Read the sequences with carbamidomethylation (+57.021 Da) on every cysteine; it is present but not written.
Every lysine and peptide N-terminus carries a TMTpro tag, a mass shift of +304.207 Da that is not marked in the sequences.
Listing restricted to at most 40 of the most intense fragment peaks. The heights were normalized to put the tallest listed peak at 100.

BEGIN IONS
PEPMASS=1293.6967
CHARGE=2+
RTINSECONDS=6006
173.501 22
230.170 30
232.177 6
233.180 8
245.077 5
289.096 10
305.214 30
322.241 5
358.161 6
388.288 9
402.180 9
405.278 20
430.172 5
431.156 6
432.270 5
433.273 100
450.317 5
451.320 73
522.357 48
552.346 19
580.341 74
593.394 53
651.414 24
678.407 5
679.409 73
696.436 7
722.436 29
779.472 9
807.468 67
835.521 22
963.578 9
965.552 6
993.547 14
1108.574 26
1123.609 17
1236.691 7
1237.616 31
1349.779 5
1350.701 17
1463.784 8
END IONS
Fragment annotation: y1 +K = 451.320 | y2 +A = 522.357 | y3 +A = 593.394 | y4 +E = 722.436 | y5 +L = 835.521 | y6 +Q = 963.578 | y7 +C = 1123.609 | y8 +L = 1236.691 | y9 +L = 1349.779 | b1 +Q = 433.273 | b2 +F = 580.341 | b3 +V = 679.409 | b4 +Q = 807.468 | b5 +W = 993.547 | b6 +D = 1108.574 | b7 +E = 1237.616 | b8 +L = 1350.701 | b9 +L = 1463.784 | a1 = 405.278 | a2 = 552.346 | a3 = 651.414 | a4 = 779.472 | a5 = 965.552 | int. DE = 245.077 | int. CQ = 289.096 | int. DEL = 358.161 | int. LCQ = 402.180 | int. QWD = 430.172 | int. WDE = 431.156 | whole tag = 305.214
First choice: QFVQWDELLCQLEAAK
Estimated confidence: 99%
Theoretical neutral mass: 2585.3809 Da; Precursor error: -0.8 ppm; Bond coverage: 15 of 15; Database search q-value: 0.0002; Protein: Dynactin 3-like 1 (Dctn3, A0A8I6ACK1); Residues: 214-229; Organism: Rattus norvegicus; Measured neutral mass: 2585.379 Da

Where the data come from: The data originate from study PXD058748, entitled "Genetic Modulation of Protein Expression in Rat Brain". The sample is from Rattus norvegicus. Experimental condition: material: whole brain. The digest was prepared with trypsin. Instrument = Orbitrap Fusion; fragmentation = HCD.